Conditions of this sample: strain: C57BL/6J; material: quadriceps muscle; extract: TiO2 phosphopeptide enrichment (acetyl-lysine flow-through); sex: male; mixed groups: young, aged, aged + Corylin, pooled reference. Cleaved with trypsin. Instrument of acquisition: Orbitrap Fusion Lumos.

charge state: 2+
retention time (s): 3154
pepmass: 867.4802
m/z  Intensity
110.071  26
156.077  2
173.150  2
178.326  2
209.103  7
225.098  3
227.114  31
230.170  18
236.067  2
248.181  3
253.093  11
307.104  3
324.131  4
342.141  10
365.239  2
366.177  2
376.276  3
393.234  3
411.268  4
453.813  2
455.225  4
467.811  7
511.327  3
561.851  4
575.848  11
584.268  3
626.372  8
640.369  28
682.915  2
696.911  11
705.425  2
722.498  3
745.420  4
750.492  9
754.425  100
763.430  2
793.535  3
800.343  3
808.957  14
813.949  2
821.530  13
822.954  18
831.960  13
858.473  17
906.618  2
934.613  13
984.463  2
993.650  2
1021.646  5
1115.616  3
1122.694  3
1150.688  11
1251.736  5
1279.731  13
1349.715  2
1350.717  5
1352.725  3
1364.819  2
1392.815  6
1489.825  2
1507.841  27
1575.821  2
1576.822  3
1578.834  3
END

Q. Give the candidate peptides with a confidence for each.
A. [TMT6plex]-YK[TMT6plex]AISEELDHA 99%

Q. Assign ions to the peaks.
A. {"227.114": "y2", "342.141": "y3", "455.225": "y4", "584.268": "y5", "800.343": "y7", "984.463": "y9", "393.234": "b1", "750.492": "b2", "821.530": "b3", "934.613": "b4", "1021.646": "b5", "511.327": "b5^2", "1150.688": "b6", "575.848": "b6^2", "1279.731": "b7", "640.369": "b7^2", "1392.815": "b8", "696.911": "b8^2", "1507.841": "b9", "754.425": "b9^2", "822.954": "b10^2", "209.103": "y2-18", "324.131": "y3-18", "1489.825": "b9-18", "745.420": "b9-18^2", "813.949": "b10-18^2", "365.239": "a1", "722.498": "a2", "793.535": "a3", "906.618": "a4", "993.650": "a5", "1122.694": "a6", "1251.736": "a7", "1364.819": "a8", "858.473": "prec-18^2", "225.098": "int DH-28", "253.093": "int DH", "366.177": "int LDH", "110.071": "H immonium", "230.170": "tag ion"}

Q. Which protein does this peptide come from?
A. Tropomyosin alpha-1 chain (Tpm1, P58771), residues 267 to 277.

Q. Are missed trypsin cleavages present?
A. Cleavage was missed after K2, for a total of 1.

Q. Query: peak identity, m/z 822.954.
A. That's b10^2 at m/z 822.954, in other words the first 10 residues (YKAISEELDH), charge 2+.

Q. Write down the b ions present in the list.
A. b1, b2, b3, b4, b5, b6, b7, b8, b9 and b10.